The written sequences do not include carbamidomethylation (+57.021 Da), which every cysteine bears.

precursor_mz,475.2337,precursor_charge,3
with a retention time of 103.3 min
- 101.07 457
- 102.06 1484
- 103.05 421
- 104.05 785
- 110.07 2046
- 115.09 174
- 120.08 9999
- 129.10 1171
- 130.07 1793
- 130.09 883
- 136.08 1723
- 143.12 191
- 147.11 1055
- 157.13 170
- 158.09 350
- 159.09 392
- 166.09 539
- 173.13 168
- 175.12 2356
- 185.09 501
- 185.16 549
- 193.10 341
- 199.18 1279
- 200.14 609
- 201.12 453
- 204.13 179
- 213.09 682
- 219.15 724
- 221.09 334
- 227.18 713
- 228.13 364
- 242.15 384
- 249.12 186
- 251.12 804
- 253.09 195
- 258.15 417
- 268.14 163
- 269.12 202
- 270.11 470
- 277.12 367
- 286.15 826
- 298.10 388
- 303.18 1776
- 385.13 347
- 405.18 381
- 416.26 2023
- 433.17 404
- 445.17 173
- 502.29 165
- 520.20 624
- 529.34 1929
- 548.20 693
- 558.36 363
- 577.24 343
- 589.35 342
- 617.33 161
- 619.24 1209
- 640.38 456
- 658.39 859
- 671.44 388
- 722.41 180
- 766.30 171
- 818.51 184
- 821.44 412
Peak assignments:
immonium Q 101.07
immonium E 102.06
immonium F 120.08
immonium Y 136.08
y1-NH3 158.09
y1 175.12
a2 185.09
int. GY-CO 193.10
int. LI-CO 199.18
b2 213.09
int. GY 221.09
int. LI 227.18
int. IQ 242.15
int. FE-CO 249.12
int. PDG 270.11
int. FE 277.12
y2-NH3 286.15
y2 303.18
b4 385.13
y3 416.26
int. PDGY 433.17
a5 520.20
y4 529.34
b5 548.20
b6 619.24
y5-H2O 640.38
y5 658.39
b7 766.30
Sequence: DPDGYAFELIQR (confidence 99%)
Elemental formula: C64H94N16O21; Monoisotopic mass: 1422.6779 Da; Backbone bonds with an ion: 9 of 11; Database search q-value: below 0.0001; Precursor neutral mass: 1422.679 Da; Stretches of unproven order: D1-P2, D3-G4

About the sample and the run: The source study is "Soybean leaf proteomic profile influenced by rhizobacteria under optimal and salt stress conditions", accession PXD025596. The origin of the sample is Glycine max. The sample: material: leaf; setting: growth chamber, vermiculite; time: 28 days after planting. Proteolysis was carried out with trypsin. Acquisition was done on Q Exactive HF.